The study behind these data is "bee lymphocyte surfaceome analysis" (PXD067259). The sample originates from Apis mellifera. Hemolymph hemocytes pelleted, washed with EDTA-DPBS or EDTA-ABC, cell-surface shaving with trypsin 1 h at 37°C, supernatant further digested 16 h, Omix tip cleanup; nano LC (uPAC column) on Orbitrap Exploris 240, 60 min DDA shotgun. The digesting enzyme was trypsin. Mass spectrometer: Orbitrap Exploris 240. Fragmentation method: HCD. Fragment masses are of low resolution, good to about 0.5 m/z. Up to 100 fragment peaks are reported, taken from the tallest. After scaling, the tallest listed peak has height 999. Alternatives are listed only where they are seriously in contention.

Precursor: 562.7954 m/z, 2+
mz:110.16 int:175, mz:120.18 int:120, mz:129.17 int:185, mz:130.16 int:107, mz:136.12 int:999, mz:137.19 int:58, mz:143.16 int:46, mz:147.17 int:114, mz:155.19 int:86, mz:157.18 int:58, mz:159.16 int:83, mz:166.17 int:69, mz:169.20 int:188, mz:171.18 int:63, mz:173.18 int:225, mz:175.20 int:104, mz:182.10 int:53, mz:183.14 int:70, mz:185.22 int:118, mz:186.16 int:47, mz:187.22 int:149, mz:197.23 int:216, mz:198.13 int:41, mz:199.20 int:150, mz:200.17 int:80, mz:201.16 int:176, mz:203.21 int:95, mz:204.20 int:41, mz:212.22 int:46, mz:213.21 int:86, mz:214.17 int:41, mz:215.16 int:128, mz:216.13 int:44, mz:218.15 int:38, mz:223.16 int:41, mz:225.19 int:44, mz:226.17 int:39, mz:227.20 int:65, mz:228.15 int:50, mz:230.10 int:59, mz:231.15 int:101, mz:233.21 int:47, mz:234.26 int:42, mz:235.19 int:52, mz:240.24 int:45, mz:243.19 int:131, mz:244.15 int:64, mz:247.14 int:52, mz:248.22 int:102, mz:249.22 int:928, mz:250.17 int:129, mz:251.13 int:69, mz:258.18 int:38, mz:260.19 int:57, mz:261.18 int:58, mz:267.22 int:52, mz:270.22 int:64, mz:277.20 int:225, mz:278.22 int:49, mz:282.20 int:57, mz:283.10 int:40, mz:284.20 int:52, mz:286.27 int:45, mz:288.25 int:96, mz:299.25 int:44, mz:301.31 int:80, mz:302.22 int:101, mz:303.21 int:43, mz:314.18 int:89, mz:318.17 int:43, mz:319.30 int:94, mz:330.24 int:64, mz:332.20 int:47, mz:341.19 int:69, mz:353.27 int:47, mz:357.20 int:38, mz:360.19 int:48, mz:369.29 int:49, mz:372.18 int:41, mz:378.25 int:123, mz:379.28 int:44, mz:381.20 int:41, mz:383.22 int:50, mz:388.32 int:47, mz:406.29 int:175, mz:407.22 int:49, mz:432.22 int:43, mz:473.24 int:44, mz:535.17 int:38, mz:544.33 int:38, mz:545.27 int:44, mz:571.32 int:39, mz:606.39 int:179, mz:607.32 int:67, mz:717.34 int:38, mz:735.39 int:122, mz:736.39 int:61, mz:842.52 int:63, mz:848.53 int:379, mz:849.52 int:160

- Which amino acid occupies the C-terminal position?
  Lysine, written K.

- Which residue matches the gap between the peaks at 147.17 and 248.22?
  The observed gap, 101.05, agrees with the residue mass of threonine (T), 101.05.

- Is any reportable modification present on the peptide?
  No reportable modification.

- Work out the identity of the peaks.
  [(249.22, "a2"), (848.53, "y8"), (277.20, "b2"), (129.17, "y1-H2O"), (606.39, "y6"), (406.29, "y4"), (849.52, "y8 isotope"), (735.39, "y7"), (147.17, "y1"), (248.22, "y2"), (231.15, "y2-NH3"), (302.22, "y3-NH3"), (319.30, "y3"), (607.32, "y6 isotope"), (736.39, "y7 isotope"), (407.22, "y4 isotope"), (388.32, "y4-H2O")]

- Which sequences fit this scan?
  1. YILEAESATK - 0.99

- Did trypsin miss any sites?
  No.

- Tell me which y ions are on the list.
  y1, y2, y3, y4, y6, y7 and y8.

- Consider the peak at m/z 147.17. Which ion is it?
  For m/z 147.17, the assignment is y1: the last residue (K), charge 1+.